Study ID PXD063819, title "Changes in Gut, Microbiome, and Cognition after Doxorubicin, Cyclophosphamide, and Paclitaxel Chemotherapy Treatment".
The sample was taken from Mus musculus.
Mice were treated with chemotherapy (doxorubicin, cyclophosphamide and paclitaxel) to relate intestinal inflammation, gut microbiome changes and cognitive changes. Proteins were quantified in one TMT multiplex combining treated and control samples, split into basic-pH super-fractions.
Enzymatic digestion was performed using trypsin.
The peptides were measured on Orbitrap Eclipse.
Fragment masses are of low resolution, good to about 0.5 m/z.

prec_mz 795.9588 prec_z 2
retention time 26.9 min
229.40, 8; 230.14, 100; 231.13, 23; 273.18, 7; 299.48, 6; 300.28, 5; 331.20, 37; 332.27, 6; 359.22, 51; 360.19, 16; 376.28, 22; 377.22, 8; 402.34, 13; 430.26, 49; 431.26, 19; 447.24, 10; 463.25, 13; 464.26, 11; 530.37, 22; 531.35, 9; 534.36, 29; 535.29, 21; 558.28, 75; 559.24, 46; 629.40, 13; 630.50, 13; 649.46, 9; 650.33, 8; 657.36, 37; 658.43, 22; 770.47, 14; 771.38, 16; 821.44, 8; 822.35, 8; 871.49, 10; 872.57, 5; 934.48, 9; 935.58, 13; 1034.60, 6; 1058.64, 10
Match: [TMT6plex]-EAQVLTADASK[TMT6plex]
Probability: 99%
Mods: a TMT 6/10/11-plex tag on the N-terminus and a TMT 6/10/11-plex tag on K11
Monoisotopic mass: 1589.9030 Da
Error: +0.0 ppm
Backbone bonds with an ion: 10 of 10
Organism: Mus musculus
Observed mass: 1589.903 Da
Residues the ladder does not order: none
Marked peaks: a1 331.20, b1 359.22, b1 M+1 360.19, y1 376.28, y1 M+1 377.22, a2 or y6-H2O++ 402.34, b2 430.26, b2 M+1 431.26, y2 463.25, a3 530.37, y3 534.36, b3 558.28, a4 629.40, y4 649.46, b4 657.36, b5 770.47, y6 821.44, b6 871.49, b6 M+1 872.57, y7 934.48